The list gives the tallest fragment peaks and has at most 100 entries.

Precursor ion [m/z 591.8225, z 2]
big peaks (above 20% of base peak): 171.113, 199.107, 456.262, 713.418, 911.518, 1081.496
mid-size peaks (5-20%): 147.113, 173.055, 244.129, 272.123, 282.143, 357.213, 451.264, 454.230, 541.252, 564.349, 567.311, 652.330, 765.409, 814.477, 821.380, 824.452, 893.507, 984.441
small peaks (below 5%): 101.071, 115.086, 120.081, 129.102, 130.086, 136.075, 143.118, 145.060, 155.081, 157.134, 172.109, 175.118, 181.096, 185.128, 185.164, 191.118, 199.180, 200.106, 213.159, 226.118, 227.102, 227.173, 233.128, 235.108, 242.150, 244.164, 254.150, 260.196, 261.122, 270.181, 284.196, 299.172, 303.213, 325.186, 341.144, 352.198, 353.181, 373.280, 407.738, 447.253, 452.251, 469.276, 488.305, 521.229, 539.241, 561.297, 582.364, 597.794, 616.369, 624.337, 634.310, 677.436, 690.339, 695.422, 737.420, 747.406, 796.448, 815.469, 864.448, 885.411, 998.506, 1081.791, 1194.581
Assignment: DGVPTPQDIIK
P(correct): 99%
Chemical formula: C52H87N13O18; Monoisotopic mass: 1181.6292 Da; Error: +1.1 ppm; Bonds covered: 9 of 10; Measured neutral mass: 1181.630 Da
Annotated peaks: {"y8": 911.52, "y6": 713.42, "int. PT": 199.11, "int. PT-CO": 171.11, "y8(2+)": 456.26, "b3": 272.12, "a3": 244.13, "b2": 173.06, "y8-H2O": 893.51, "int. PTPQDI": 652.33, "y1": 147.11, "int. PQDI": 454.23, "y6(2+)": 357.21, "int. PQDII": 567.31, "int. PTPQD": 539.24, "int. PQ": 226.12, "int. PQD": 341.14, "y4": 488.31, "y1-H2O": 129.10, "int. II-CO": 199.18, "y3": 373.28, "int. GVP": 254.15, "a2": 145.06, "Q immonium": 101.07, "y8-H2O(2+)": 447.25, "y7(2+)": 407.74, "y2": 260.20, "int. PT-H2O": 181.10, "y1-NH3": 130.09, "y5": 616.37, "int. II": 227.17, "y7-H2O": 796.45}
Likely co-fragmented peptide: QAVAVLLPYMEEEKR [z=3] - y1 175.12, b3 299.17, y2 303.21, b5 469.28, y4 561.30, b6 582.36, y5 690.34, y6 821.38, y7 984.44, y8 1081.50, y9 1194.58

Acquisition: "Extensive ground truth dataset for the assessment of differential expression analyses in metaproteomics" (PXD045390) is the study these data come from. Digestion protease: trypsin. Tandem mass spectra were obtained on Orbitrap Exploris 480 by means of HCD fragmentation.